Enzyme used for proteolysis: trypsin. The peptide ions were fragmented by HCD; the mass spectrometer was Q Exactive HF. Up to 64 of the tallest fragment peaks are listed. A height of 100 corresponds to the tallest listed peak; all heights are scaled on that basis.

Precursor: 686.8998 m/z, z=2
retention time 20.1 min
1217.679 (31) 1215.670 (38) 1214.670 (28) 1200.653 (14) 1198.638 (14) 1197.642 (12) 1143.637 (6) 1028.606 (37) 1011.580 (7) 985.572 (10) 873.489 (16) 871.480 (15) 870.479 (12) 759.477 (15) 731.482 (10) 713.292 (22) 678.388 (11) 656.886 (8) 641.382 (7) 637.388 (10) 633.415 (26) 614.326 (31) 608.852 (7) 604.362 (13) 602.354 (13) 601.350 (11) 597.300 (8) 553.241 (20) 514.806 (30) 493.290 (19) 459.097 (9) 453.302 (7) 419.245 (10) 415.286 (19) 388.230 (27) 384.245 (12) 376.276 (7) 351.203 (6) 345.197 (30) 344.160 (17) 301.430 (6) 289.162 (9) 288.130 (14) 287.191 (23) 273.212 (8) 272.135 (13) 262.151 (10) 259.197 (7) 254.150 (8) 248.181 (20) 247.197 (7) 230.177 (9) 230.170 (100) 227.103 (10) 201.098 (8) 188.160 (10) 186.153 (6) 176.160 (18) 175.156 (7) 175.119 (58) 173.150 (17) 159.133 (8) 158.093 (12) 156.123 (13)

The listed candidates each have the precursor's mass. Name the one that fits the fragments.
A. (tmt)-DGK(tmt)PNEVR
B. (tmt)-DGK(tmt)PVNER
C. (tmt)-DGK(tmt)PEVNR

Pick C, (tmt)-DGK(tmt)PEVNR.

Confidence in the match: 98%
What each peak is: 175.119 = y1 | 289.162 = y2 | 388.230 = y3 | 614.326 = y5 | 1028.606 = y7 | 514.806 = y7++ | 345.197 = b1 | 759.477 = b3 | 985.572 = b5 | 493.290 = b5++ | 158.093 = y1-NH3 | 272.135 = y2-NH3 | 597.300 = y5-NH3 | 1011.580 = y7-NH3 | 731.482 = a3 | 678.388 = precursor-NH3++ | 641.382 = internal-GK(tmt)PE | 230.170 = tag ion